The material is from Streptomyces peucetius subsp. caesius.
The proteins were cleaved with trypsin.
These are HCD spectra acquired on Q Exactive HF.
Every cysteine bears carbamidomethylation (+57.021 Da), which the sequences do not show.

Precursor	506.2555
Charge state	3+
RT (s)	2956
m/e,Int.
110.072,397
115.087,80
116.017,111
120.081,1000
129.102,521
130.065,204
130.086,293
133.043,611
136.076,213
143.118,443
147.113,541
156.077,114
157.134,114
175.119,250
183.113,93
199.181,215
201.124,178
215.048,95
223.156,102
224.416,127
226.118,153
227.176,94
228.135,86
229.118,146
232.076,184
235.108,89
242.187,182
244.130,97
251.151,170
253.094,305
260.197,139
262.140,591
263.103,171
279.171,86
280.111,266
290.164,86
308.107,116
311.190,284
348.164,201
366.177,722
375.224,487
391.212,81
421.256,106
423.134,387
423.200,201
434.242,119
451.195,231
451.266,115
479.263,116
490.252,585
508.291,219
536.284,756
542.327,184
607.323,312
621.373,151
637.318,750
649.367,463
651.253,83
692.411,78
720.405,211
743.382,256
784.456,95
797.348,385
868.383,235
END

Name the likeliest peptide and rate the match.
IDHIGIACFDLDK - 99%

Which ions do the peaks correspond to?
120.081 imm. F, 536.284 b5, 637.318 y5, 366.177 b3, 133.043 imm. C(cam), 262.140 y2, 490.252 y4, 147.113 y1, 129.102 y1-H2O, 375.224 y3, 649.367 b6, 110.072 imm. H, 423.134 CFD internal, 797.348 y6, 253.094 DH internal, 130.086 y1-NH3, 280.111 CF-CO internal, 868.383 y7, 508.291 a5, 720.405 b7, 348.164 b3-H2O, 423.200 DHIG internal, 232.076 AC internal, 201.124 a2, 263.103 FD internal, 251.151 HI internal, 621.373 a6, 229.118 b2, 308.107 CF internal, 479.263 b4, 451.266 a4, 421.256 HIGI internal, 223.156 HI-CO internal, 244.130 y2-H2O, 235.108 FD-CO internal, 692.411 a7

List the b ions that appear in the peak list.
b2, b3, b4, b5, b6 and b7.

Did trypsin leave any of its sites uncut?
It has none.